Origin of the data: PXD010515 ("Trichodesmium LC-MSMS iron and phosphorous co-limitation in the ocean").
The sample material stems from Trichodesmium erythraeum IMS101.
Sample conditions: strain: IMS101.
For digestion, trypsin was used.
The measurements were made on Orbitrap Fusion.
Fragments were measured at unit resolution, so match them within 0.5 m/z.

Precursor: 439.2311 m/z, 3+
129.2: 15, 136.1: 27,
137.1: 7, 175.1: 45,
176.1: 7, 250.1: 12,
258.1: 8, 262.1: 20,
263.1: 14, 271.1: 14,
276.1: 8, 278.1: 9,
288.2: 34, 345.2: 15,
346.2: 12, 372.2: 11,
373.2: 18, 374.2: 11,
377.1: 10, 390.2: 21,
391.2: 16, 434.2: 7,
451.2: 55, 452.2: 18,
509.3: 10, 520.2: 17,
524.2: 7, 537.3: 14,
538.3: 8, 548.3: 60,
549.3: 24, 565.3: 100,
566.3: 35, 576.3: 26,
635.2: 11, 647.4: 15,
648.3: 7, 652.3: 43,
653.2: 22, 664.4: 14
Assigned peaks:
- 565.3: y_4+
- 451.2: y_3+
- 175.1: y_1+
- 652.3: b_5+
- 566.3: y_4+ iso1
- 288.2: y_2+
- 136.1: Y immonium
- 653.2: b_5+ iso1
- 390.2: b_3+ or y_6++
- 373.2: b_3-NH3+
- 452.2: y_3+ iso1
- 520.2: b_4-NH3+
- 647.4: y_5-NH3+
- 537.3: b_4+
- 664.4: y_5+
- 271.1: y_2-NH3+
- 372.2: b_3-H2O+
- 509.3: a_4+
- 276.1: b_2+
- 258.1: b_2-H2O+
- 648.3: y_5-NH3+ iso1
- 434.2: y_3-NH3+
Best match: KFNFDVNYLR
ID confidence: 99%
Calculated mass: 1314.6721 Da
Mass error: -0.5 ppm
Explained intensity: 66%
Bond coverage: 7 of 9
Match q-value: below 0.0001
Organism: Trichodesmium erythraeum
Order not fixed by the main ion series: K1-F2, N3-F4